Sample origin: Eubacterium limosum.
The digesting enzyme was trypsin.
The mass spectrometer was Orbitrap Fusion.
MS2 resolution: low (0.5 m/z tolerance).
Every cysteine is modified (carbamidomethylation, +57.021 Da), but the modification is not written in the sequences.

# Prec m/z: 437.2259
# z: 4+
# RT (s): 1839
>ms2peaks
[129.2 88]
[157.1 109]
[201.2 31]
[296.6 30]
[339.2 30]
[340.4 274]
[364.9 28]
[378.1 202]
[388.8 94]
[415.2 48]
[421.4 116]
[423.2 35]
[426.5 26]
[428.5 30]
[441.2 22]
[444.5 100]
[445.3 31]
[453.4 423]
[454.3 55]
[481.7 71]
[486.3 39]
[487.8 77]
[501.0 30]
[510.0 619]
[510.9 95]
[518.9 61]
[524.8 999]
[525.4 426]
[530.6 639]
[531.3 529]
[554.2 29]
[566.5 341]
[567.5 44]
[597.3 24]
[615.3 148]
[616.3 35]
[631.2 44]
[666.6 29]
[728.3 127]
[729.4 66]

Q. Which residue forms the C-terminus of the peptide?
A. Arginine, R.

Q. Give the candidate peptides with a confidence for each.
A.
  GVEEAEIIEVIDHHR | 0.99

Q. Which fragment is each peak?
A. y5++ at 339.2, y6++ at 388.8, y7++ at 453.4, y8++ at 510.0, y8+++ at 340.4, y9++ at 566.5, y9+++ at 378.1, y11++ at 666.6, y13+++ at 530.6, b4+ at 415.2, b5+ at 486.3, b6+ at 615.3, b7+ at 728.3, b7++ at 364.9, b8++ at 421.4, b14+++ at 524.8, b6-H2O+ at 597.3, a2+ at 129.2, b2+ or y1-H2O+ at 157.1, y7-H2O++ or y11+++ at 444.5, b6+ 13C at 616.3, b7+ 13C at 729.4

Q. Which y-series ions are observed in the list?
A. y5, y6, y7, y8, y9, y11 and y13.

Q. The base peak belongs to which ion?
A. mz=524.8; ion=b14+++; description=the first 14 residues (GVEEAEIIEVIDHH), charge 3+